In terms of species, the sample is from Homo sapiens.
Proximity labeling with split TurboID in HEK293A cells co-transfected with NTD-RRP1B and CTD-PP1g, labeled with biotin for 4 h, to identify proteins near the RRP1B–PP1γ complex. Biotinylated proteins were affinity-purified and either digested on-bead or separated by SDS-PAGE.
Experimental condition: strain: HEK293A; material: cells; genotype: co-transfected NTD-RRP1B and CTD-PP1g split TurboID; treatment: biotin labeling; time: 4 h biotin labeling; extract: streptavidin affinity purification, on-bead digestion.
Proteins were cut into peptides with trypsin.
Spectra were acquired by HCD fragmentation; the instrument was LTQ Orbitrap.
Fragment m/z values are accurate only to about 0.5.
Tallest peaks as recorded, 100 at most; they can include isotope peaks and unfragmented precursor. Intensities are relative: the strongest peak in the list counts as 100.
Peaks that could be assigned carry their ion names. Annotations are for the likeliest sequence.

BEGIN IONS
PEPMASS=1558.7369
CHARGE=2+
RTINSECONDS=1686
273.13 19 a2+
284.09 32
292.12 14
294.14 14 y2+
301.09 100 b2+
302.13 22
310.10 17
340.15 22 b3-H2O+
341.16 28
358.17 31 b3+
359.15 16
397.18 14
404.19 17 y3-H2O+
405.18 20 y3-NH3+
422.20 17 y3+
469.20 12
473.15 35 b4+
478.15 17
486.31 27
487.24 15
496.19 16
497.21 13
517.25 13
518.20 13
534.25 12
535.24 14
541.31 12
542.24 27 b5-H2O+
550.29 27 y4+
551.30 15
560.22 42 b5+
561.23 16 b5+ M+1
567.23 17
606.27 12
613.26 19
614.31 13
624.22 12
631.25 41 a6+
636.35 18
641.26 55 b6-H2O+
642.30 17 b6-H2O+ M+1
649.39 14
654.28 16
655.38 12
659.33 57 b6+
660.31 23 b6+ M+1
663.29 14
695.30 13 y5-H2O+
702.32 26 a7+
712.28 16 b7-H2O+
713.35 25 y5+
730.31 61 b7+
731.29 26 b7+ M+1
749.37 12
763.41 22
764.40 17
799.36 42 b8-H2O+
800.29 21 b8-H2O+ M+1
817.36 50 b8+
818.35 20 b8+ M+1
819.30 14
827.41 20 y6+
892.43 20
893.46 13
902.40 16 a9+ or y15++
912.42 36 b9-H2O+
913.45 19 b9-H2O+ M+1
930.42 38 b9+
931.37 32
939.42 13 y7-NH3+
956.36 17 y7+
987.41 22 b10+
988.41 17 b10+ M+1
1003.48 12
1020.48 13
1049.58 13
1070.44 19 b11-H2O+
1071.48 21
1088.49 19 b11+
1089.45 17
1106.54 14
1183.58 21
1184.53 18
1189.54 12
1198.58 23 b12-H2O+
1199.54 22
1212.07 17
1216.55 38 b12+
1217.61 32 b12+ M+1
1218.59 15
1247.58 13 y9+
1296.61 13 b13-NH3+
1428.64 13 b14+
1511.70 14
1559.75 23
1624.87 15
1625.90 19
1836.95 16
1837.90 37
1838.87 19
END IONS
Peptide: YHGDSVASLGTQPDLGSALYQENYKQM(ox)K, confident, 99%
Mods: oxidation on M27
Molecular formula: C135H206N36O47S
Matched intensity: 57%
Backbone bonds with an ion: 19 of 27
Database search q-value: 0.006
Source protein: Methylcrotonoyl-CoA carboxylase beta chain, mitochondrial (MCCC2, Q9HCC0)
Organism: Homo sapiens
Observed mass: 3115.459 Da
Peptide ends: one end was not made by the enzyme
Stretches of unproven order: Y1-H2, P13-D14, L15-L19, Y20-Q21, M27-K28